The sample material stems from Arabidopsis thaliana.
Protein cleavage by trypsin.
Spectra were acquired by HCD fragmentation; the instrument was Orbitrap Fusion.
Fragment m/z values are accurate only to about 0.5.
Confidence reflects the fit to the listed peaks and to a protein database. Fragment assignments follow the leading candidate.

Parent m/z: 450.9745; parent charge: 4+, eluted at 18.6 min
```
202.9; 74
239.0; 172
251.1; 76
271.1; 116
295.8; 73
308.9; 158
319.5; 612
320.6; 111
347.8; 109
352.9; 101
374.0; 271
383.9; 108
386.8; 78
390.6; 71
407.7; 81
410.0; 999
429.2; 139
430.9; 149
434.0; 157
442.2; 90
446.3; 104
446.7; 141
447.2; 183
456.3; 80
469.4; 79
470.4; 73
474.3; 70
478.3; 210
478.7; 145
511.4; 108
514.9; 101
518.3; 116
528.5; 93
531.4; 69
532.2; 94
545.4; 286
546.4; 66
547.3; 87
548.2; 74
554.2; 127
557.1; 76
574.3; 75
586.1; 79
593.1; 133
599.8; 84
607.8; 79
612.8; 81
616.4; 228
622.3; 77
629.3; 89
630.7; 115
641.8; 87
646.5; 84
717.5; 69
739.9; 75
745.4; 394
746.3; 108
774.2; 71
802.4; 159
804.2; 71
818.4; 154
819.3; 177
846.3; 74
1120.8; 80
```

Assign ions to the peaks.
646.5 is y5, 818.4 is y7 +AT, 410.0 is y7^2+, 478.3 is y8^2+ +H, 319.5 is y8^3+, 545.4 is b4, 616.4 is b5 +A, 308.9 is b5^2+, 745.4 is b6 +E, 846.3 is b7 +T, 429.2 is b11^3+, 469.4 is y8-18^2+, 271.1 is b2-17, 717.5 is a6, 446.7 is p-18^4+, 546.4 is b4 isotope, 746.3 is b6 isotope

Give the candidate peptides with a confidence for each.
MRQEAETHATEVSRR, 99%